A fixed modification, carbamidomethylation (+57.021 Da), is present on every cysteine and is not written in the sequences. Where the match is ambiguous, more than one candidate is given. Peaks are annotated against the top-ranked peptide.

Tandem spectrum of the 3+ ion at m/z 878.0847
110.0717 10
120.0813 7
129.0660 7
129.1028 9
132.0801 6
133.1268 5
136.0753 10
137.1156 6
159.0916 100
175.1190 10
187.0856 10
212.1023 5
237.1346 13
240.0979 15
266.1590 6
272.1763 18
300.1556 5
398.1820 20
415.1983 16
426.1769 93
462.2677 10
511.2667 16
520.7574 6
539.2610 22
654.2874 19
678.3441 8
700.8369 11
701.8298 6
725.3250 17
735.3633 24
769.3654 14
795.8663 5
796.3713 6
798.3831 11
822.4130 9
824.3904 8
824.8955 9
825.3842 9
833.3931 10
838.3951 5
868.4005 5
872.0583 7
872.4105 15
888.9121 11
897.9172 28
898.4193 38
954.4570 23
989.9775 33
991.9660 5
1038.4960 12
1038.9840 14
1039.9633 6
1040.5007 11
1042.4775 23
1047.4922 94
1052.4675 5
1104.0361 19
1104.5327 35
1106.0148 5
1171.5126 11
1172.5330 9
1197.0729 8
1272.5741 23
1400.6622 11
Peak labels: {"y1 +R": 175.1190, "y4 +SSL": 462.2677, "y6 +SE": 678.3441, "y7 +G": 735.3633, "y8 +Y": 898.4193, "y10 +SG": 1042.4775, "y11 +E": 1171.5126, "y12 +T": 1272.5741, "y13 +K": 1400.6622, "y13^2+": 700.8369, "y14^2+ +H": 769.3654, "y15^2+ +Q": 833.3931, "y16^2+ +E": 897.9172, "y17^2+ +I": 954.4570, "y18^2+ +A": 989.9775, "y19^2+ +D": 1047.4922, "y20^2+ +I": 1104.0361, "y21^2+ +W": 1197.0729, "y21^3+": 798.3831, "b2 +(pyro)-QQ": 240.0979, "b3 +W": 426.1769, "b4 +I": 539.2610, "b5 +D": 654.2874, "b6 +A": 725.3250, "y15-H2O^2+": 824.3904, "y16-H2O^2+": 888.9121, "y19-NH3^2+": 1038.9840, "a2": 212.1023, "a3": 398.1820, "a4": 511.2667, "prec-NH3^3+": 872.4105, "int(HK)": 266.1590, "int(IDA)": 300.1556, "int(WID)": 415.1983, "imm. H": 110.0717, "imm. Y": 136.0753, "imm. W": 159.0916, "y15-H2O^2+ M+1": 824.8955, "y20^2+ M+1": 1104.5327}
First choice: (pyro)-QQWIDAIEQHKTESGYGSESSLR
Match confidence: secure
Could also be: n/a
Modified residues: cyclisation to pyroglutamate on the N-terminus; Precursor error: +4.6 ppm; Explained intensity: 82%; Bonds covered: 17 of 22; Organism: Homo sapiens; Order not fixed by the main ion series: Q1-Q2, S14-G15, S18-E19, S20-L22

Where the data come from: This one is from Homo sapiens. Experimental condition: extract: whole proteome; method: triplex SILAC (light/medium/heavy), basic reversed-phase fractionation, Q Exactive; silac mix: light DMSO, medium lenalidomide 1 uM, heavy lenalidomide 10 uM; fraction: 01. Proteolysis was carried out with trypsin. The data were collected using HCD fragmentation.